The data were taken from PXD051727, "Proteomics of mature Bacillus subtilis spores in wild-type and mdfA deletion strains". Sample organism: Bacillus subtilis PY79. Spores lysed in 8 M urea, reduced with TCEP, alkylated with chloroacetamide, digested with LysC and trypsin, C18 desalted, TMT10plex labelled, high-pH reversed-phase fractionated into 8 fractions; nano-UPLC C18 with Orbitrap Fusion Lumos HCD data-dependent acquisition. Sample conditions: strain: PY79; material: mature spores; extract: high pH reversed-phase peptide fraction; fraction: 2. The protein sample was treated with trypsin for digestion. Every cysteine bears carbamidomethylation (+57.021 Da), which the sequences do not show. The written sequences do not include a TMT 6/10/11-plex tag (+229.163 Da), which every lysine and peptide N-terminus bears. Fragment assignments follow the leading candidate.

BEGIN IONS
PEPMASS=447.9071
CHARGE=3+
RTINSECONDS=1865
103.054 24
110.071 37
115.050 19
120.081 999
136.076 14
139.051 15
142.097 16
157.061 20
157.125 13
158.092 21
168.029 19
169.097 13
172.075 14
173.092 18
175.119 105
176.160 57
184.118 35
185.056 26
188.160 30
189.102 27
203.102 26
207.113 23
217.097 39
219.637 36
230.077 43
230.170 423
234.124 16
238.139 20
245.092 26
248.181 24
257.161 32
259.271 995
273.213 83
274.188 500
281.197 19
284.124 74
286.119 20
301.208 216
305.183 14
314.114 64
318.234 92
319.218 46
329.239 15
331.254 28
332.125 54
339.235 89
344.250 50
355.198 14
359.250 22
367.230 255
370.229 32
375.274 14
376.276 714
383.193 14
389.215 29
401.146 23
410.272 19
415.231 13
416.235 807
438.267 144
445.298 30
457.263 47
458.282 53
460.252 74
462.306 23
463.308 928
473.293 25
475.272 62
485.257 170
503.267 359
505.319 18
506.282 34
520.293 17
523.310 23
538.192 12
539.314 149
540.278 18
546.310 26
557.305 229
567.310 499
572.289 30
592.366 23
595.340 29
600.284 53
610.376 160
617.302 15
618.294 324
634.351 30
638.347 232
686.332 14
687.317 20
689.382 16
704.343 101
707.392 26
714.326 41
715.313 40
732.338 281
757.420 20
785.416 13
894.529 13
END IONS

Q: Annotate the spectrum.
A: y1+ at 175.119; y2+ at 274.188; y3+ at 389.215; y4+ at 460.252; y5+ at 557.305; b1+ at 367.230; b1++ at 184.118; b2+ at 438.267; b2++ at 219.637; b3+ at 567.310; b4+ at 638.347; b5+ at 785.416; y1-NH3+ at 158.092; y2-NH3+ at 257.161; y5-NH3+ at 540.278; a1+ at 339.235; a2+ at 410.272; a3+ at 539.314; a5+ at 757.420; PAD internal at 284.124; PADV internal at 383.193; H immonium at 110.071; F immonium at 120.081; whole tag at 230.170

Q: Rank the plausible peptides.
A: HAEAFPADVR [very strong]

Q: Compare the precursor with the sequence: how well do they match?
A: Calculation gives m/z 447.9086, hence an error of -3.4 ppm.